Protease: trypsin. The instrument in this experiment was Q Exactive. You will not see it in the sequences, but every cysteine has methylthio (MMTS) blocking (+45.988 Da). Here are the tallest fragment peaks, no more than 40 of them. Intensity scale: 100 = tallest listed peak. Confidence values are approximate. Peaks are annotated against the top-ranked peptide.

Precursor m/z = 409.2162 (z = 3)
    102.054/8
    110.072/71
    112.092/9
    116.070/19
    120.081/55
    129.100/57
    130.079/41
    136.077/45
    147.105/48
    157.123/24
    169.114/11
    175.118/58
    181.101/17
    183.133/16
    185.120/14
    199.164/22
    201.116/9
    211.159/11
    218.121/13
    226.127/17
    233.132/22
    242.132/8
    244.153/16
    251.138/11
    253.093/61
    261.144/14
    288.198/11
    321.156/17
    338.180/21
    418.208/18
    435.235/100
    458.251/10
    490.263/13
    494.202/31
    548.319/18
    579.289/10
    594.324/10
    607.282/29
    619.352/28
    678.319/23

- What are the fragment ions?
  435.235 (y3), 110.072 (imm. H), 253.093 (b2), 175.118 (y1), 136.077 (imm. Y), 494.202 (b5), 607.282 (b6), 619.352 (y5), 678.319 (b7), 338.180 (y2), 548.319 (y4), 418.208 (y3-NH3), 321.156 (y2-NH3), 218.121 (y3++), 579.289 (a6)

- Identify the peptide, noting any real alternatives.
  1. HDPSGLALPYR (0.99)

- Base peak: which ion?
  The peak at m/z 435.235 belongs to y3, i.e. the last 3 residues (PYR), charge 1+.

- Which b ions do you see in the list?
  b2, b5, b6 and b7.